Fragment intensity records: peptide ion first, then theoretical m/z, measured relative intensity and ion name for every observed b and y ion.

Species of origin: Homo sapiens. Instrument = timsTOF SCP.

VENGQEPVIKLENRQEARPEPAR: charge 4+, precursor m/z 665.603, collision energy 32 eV
229.118	98	b2
343.161	82	b3
398.725	100	y7^2+
528.241	50	b5
569.304	76	y5
1066.582	63	y18^2+

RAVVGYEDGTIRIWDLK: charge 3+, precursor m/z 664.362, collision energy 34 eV
260.197	65	y2
426.282	48	b4
659.349	100	b12^2+
715.891	52	b13^2+
775.410	37	b7
866.444	95	b15^2+
890.437	33	b8
922.986	6	b16^2+

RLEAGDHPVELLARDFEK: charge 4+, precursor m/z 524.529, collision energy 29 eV
276.155	69	y2
390.193	78	b7^2+
470.272	73	b4
496.282	100	y8^2+
527.294	78	b5
538.251	60	y4
552.775	60	b10^2+
560.803	72	y9^2+
610.338	75	y10^2+
642.321	60	b6
658.864	19	y11^2+
779.379	32	b7

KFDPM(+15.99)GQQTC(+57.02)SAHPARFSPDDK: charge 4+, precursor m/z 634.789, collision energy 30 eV
346.657	86	b6^2+
391.198	57	b3
474.219	33	y4
488.250	35	b4
516.759	60	y9^2+
525.240	85	b9^2+
561.251	75	y5
635.286	100	b5
664.323	79	y12^2+
692.307	33	b6
708.320	35	y6
744.338	57	y13^2+
794.862	12	y14^2+
858.892	74	y15^2+
948.424	38	b8
1032.511	25	y9

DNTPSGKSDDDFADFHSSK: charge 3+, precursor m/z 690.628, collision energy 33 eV
230.077	40	b2
303.156	31	y5^2+
321.177	24	y3
331.125	30	b3
360.669	28	y6^2+
396.188	38	y7^2+
458.236	23	y4
469.722	23	y8^2+
527.235	23	y9^2+
566.723	46	b11^2+
584.749	7	y10^2+
605.304	36	y5
640.257	24	b12^2+
685.778	44	y12^2+
720.331	38	y6
778.337	37	y14^2+
791.368	33	y7
821.853	15	y15^2+
870.379	100	y16^2+
875.353	7	b16^2+
902.385	15	b9
938.437	17	y8
977.924	10	y18^2+
1132.439	17	b11
1283.517	30	y11

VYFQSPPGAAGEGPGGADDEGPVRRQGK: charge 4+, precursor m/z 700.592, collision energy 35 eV
263.139	68	b2
449.272	75	y8^2+
513.794	6	y9^2+
538.266	100	b4
625.298	64	b5
628.821	56	y11^2+
644.395	45	y5
664.339	64	y12^2+
692.850	55	y13^2+
721.361	59	y14^2+
722.351	92	b6
769.887	82	y15^2+
798.398	94	y16^2+
819.404	41	b7
862.919	54	y17^2+
876.425	53	b8
891.430	97	y18^2+
926.948	79	y19^2+
947.462	65	b9
990.978	45	y21^2+
1039.504	31	y22^2+
1075.521	37	b11

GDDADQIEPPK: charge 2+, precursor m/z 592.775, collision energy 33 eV
288.083	77	b3
359.120	100	b4
474.147	29	b5
826.430	34	y7
844.332	19	b8
897.468	3	y8
1012.495	31	y9
1038.438	6	b10